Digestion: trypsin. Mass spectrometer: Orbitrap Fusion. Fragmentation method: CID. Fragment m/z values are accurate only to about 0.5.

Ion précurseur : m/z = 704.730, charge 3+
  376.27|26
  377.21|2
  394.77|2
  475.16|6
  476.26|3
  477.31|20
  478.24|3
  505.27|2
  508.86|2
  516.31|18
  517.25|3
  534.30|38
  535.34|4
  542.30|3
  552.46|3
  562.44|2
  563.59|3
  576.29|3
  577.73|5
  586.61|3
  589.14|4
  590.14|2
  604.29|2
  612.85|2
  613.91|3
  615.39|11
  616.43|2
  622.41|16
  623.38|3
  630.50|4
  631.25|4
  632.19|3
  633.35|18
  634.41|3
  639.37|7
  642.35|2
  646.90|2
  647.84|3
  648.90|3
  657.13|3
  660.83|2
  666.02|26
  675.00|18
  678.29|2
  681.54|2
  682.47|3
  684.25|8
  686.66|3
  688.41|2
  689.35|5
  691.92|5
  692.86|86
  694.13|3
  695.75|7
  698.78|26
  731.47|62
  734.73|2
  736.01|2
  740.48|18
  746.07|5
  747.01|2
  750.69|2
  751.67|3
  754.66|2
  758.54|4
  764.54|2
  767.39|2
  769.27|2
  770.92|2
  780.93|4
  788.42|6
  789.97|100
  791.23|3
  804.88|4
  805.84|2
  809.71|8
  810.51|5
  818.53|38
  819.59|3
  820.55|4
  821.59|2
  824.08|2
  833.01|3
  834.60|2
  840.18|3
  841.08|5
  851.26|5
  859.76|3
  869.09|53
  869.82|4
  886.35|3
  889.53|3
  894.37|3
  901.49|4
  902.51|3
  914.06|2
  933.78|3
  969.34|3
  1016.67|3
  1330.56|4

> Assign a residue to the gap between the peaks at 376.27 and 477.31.
Observed 101.04, residue mass 101.05, matched to threonine (T).

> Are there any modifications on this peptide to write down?
Yes, it carries a TMT 6/10/11-plex tag on the N-terminus and a TMT 6/10/11-plex tag on K16.

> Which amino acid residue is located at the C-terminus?
Lysine, i.e. K.

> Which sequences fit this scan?
[TMT6plex]-NVVFVLDSSASMVGTK[TMT6plex] (0.99)

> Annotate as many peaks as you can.
376.27 y1 | 377.21 y1+i | 477.31 y2 | 478.24 y2+i | 505.27 y8^2 | 516.31 y3-H2O | 534.30 y3 | 535.34 y3+i | 542.30 b3 | 615.39 y4-H2O | 622.41 b10-H2O^2 | 633.35 y4 | 634.41 y4+i | 666.02 b11-H2O^2 | 675.00 b11^2 | 689.35 b4 | 698.78 precursor-H2O^3 | 731.47 b12-H2O^2 | 740.48 b12^2 | 788.42 b5 | 789.97 b13^2 | 818.53 b14^2 | 869.09 b15^2 | 901.49 b6

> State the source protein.
Inter-alpha-trypsin inhibitor heavy chain H5 (ITIH5, Q86UX2), residues 295 to 310.